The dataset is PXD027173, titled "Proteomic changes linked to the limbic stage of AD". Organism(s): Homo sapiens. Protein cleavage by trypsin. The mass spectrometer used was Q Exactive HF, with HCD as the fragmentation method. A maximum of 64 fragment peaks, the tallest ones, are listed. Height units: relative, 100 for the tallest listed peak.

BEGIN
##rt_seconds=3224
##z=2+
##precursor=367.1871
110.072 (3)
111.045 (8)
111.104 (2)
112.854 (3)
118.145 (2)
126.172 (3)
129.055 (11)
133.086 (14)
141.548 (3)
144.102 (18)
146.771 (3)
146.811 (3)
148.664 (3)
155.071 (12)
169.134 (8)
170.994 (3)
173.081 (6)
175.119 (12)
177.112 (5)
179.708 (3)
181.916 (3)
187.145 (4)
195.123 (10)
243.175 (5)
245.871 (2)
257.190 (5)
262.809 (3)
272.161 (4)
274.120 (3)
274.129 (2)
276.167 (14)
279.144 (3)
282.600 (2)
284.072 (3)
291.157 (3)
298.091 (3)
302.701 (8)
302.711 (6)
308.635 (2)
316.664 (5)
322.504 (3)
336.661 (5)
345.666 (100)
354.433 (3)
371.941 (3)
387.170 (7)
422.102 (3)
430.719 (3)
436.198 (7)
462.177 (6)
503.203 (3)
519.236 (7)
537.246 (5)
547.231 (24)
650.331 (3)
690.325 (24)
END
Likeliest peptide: GTPMATR
Certainty: 90%
Modified residues: none | Precursor error: +1.1 ppm | Bond coverage: 3 of 6 | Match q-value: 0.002 | From protein: Nuclear pore complex protein Nup133 (NUP133, Q8WUM0) | Location: 631-637 | Protein's organism: Homo sapiens | Observed mass: 732.360 Da | Residues the ladder does not order: G1-M4
Identified fragments: y1 = 175.119 | y2 = 276.167 | y5-18^2 = 279.144 | b4 = 387.170